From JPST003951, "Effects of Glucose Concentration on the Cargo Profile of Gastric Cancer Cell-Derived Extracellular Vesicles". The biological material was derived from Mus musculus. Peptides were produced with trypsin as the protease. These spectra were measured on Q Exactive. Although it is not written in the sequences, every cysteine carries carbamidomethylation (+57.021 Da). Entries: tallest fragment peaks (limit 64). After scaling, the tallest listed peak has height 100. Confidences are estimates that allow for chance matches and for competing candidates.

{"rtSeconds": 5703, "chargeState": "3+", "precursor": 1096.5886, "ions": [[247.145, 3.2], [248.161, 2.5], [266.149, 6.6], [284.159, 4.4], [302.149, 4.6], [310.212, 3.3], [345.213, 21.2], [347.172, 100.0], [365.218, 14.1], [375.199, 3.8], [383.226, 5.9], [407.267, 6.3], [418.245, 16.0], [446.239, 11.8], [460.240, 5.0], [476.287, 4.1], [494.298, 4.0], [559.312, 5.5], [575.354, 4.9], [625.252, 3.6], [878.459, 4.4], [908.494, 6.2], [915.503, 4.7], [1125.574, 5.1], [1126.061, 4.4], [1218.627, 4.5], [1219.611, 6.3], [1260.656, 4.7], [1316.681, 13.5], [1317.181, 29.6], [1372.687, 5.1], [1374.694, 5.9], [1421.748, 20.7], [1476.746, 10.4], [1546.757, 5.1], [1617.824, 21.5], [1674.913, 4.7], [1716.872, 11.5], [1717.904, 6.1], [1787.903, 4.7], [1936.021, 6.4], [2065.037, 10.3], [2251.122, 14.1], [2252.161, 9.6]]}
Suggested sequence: AQFVPLPVSVSVEFAVAATDCIAKEVVDPTK - firm
Modifications: only the fixed ones
Elemental formula: C149H239N35O46S
Calculated mass: 3286.7159 Da
Matched intensity: 72%
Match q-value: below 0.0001
Taxon: Bos taurus
Residues the ladder does not order: A1-F3, P5-L6, P7-V8, S9-V10, S11-F14, A18-T19, D20-A23, K24-V26, T30-K31
Fragment assignments: b3 at 347.17 | y25++ 13C at 1317.18 | y15 at 1617.82 | y3 at 345.21 | y27++ at 1421.75 | a4 at 418.25 | y25++ at 1316.68 | b4 at 446.24 | y16 at 1716.87 | int PVS-H2O at 266.15 | int VPLP at 407.27 | int PVSV at 383.23 | y12 at 1374.69 | y5 at 559.31 | y14 at 1546.76 | y21++ at 1125.57 | y4 at 460.24 | y8 at 915.50 | y17 at 1787.90 | y23++ at 1218.63 | int PVS at 284.16 | int PLPVS at 494.30 | int VPL at 310.21 | int FV at 247.15 | y2 at 248.16